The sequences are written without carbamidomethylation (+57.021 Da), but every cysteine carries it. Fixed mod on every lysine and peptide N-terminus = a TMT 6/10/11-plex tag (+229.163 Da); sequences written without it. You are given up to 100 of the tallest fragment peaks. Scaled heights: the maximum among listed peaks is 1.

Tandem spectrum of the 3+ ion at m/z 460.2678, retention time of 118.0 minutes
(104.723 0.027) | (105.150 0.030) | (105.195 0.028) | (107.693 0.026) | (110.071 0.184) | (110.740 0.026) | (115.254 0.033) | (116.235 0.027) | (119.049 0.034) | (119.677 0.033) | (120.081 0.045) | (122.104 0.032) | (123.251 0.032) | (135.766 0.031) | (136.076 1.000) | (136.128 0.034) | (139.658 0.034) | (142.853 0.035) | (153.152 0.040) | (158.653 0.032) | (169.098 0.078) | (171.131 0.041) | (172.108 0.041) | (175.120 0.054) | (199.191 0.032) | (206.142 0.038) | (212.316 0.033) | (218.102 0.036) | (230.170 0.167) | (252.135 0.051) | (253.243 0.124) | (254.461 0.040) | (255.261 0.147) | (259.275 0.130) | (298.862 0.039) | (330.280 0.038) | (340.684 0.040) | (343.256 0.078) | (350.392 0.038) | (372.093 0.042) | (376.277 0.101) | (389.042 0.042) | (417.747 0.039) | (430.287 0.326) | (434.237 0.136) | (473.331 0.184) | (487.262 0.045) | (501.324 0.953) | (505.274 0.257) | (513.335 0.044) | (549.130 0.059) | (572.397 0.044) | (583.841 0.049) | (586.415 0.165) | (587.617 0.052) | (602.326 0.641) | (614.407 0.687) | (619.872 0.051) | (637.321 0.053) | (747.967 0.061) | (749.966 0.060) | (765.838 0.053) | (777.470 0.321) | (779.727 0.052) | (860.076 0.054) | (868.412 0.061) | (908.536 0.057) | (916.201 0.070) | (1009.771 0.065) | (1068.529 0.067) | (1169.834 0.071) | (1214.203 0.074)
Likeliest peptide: LSALYPATTGR
Confidence in the match: 0.99
Alternatives: none close
Elemental formula: C59[13C]4H104N15[15N]O18
Theoretical neutral mass: 1377.7819 Da
Precursor error: -0.2 ppm
Matched intensity: 63%
Bond coverage: 8 of 10
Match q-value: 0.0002
Protein match: Peroxiredoxin 6, 1-Cys peroxiredoxin (MGAL_10B004040, A0A8B6FA66)
Neutral mass: 1377.782 Da
Residues the ladder does not order: T8-G10
Peak assignments: 136.076 [Y immonium], 169.098 [int. PA], 175.120 [y1], 230.170 [tag ion], 343.256 [b1], 430.287 [b2], 434.237 [y4], 473.331 [a3], 487.262 [y5-H2O], 501.324 [b3], 505.274 [y5], 586.415 [a4], 602.326 [y6], 614.407 [b4], 777.470 [b5]

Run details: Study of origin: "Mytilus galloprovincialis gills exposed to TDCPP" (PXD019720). Sampled organism(s): Mytilus galloprovincialis. Digestion was done with trypsin. The spectra were recorded on LTQ Orbitrap Elite.